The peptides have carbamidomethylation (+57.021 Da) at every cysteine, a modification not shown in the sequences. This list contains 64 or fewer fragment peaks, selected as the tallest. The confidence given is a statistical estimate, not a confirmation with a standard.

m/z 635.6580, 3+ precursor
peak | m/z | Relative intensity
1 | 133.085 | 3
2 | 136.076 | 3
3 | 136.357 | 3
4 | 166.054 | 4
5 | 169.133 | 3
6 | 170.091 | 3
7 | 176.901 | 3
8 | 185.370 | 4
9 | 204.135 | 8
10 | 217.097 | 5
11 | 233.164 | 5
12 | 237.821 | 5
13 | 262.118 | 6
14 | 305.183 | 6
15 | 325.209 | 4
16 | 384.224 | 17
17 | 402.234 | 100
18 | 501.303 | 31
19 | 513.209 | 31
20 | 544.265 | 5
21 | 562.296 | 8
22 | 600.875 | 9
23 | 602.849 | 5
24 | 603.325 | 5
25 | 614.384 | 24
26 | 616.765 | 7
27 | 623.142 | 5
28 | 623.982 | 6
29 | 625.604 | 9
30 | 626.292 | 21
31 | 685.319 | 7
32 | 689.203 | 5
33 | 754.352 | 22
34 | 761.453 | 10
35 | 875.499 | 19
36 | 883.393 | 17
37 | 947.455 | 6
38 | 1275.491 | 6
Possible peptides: {"M(ox)GPPGGLQEFNFIVPTGK": 0.80, "MGPP(ox)GGLQEFNFIVPTGK": 0.15}
Too few site-determining ions to place the modification firmly.
From protein: Far upstream element-binding protein 1 (FUBP1, Q96AE4)
Residues: 370-387
Peak identities (first sequence): [(204.135, "y(2)"), (262.118, "internal FN"), (305.183, "y(3)"), (384.224, "y(4)-18"), (402.234, "y(4)"), (501.303, "y(5)"), (513.209, "b(6)"), (562.296, "b(7)-64"), (614.384, "y(6)"), (626.292, "b(7)"), (754.352, "b(8)"), (761.453, "y(7)"), (875.499, "y(8)"), (883.393, "b(9)")]

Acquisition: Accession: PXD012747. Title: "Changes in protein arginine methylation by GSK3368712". The sample was sourced from Homo sapiens. The study asks how inhibiting Type I protein arginine methyltransferases with GSK3368712 changes arginine methylation in cancer cell lines. Cells were treated with DMSO, GSK3368712, the PRMT5 inhibitor GSK3203591 or both for 4 days. Methylated peptides were enriched with antibodies against monomethyl, asymmetric dimethyl and symmetric dimethyl arginine. The enzyme used for digestion was trypsin. Fragment ions were generated by HCD.